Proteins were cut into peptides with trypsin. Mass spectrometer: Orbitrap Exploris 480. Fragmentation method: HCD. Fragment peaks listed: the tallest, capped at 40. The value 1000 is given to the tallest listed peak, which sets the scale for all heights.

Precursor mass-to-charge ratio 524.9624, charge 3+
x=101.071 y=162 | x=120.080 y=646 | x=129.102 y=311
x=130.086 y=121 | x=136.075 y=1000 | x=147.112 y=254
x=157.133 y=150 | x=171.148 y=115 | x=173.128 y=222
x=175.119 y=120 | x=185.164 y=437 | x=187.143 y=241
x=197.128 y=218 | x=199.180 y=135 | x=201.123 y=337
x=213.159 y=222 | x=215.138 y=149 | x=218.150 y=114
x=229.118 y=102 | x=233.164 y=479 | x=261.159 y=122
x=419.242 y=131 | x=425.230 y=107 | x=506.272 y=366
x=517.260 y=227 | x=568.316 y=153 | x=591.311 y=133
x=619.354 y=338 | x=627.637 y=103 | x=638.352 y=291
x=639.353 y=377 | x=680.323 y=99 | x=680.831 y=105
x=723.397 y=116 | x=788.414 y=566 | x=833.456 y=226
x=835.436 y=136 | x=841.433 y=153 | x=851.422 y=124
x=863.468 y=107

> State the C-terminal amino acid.
Arginine, symbol R.

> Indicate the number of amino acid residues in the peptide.
Residue count: 13.

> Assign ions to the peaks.
ion	m/z
y1 +R	175.119
y3 +PF	419.242
y4 +S	506.272
y5 +I	619.354
b2 +DL	229.118
b7	841.433
a2	201.123
immonium Q	101.071
immonium F	120.080

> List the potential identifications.
#1 DLQKIDQIISPFR | 99%

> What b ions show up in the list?
b2 and b7.

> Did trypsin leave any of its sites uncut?
1, located after K4.

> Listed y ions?
y1, y3, y4 and y5.

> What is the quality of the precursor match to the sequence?
Expected m/z 524.9630; deviation -1.1 ppm.